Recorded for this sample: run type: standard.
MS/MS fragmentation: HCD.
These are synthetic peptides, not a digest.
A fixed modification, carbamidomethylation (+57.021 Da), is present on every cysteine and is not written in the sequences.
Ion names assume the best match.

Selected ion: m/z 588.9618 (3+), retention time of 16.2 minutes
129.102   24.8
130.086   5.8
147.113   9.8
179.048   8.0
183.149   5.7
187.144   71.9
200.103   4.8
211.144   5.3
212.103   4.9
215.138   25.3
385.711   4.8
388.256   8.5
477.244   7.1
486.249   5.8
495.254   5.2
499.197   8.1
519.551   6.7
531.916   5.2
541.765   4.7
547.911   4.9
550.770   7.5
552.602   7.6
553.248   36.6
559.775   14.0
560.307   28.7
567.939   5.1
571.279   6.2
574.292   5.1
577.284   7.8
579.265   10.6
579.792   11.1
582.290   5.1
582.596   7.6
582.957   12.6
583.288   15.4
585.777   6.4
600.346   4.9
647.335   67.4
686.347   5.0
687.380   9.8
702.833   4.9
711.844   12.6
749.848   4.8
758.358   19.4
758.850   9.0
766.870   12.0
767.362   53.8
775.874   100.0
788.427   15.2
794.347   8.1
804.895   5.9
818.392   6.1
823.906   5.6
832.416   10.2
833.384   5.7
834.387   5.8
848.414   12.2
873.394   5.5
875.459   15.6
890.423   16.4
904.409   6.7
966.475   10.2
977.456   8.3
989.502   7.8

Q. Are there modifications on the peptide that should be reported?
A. No, nothing to report.

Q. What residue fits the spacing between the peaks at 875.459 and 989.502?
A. Gap of 114.043 observed, consistent with residue mass 114.043 for asparagine (N).

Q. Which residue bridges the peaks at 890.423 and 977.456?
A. For a gap of 87.033, the match is serine (S), with residue mass 87.032.

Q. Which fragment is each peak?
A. 129.102 -> y1-18, 130.086 -> y1-17, 147.113 -> y1, 187.144 -> a2, 215.138 -> b2, 385.711 -> b7-18^2, 388.256 -> y3, 495.254 -> b9^2, 550.770 -> b10-18^2, 559.775 -> b10^2, 560.307 -> y5, 582.957 -> prec-18^3, 583.288 -> prec-17^3, 600.346 -> b5, 647.335 -> y6, 687.380 -> b6, 702.833 -> y13-18^2, 711.844 -> y13^2, 766.870 -> y14-18^2, 767.362 -> y14-17^2, 775.874 -> y14^2, 788.427 -> b7, 823.906 -> y15-17^2, 832.416 -> y15^2, 873.394 -> y8-17, 875.459 -> b8, 890.423 -> y8, 977.456 -> y9, 989.502 -> b9

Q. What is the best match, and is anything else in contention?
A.
1) TLQRTSTSNESGDQLK | very strong

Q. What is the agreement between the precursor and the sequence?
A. Against the calculated m/z of 588.9623, the error is -0.8 ppm.

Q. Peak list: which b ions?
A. b2, b5, b6, b7, b8, b9 and b10.